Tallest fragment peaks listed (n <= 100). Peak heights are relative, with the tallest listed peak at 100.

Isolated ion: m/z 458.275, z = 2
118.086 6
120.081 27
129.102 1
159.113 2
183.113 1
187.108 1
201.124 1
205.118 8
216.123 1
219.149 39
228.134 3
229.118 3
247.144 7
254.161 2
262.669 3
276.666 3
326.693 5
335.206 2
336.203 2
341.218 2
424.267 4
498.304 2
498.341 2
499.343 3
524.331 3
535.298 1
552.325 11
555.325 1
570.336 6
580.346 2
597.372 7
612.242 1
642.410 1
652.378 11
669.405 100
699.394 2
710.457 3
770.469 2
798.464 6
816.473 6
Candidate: VFPRVAQV (confidence 90%)
Modified residues: none; Formula: C43H70N12O10; Backbone bonds with an ion: 3 of 7; Source protein: Semaphorin-6A (SEMA6A, Q9H2E6); Protein positions: 250-257; Stretches of unproven order: P3-Q7
Labelled peaks: 118.086 [y1]; 120.081 [imm F]; 219.149 [a2]; 228.134 [y2-18]; 229.118 [y2-17]; 247.144 [b2]; 254.161 [PR internal]; 326.693 [y6-17(2+)]; 335.206 [y6(2+)]; 424.267 [PRVA internal]; 552.325 [PRVAQ internal]; 555.325 [y5-17]; 652.378 [y6-17]; 669.405 [y6]; 770.469 [a7]; 798.464 [b7]; 816.473 [y7]

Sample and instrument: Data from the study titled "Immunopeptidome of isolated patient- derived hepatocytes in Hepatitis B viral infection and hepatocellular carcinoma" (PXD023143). Organism: Homo sapiens. Experimental condition: extract: HLA-I bound peptides (immunoprecipitation). The peptides went into the measurement without being digested by a protease. Measured on Orbitrap Fusion Lumos (HCD).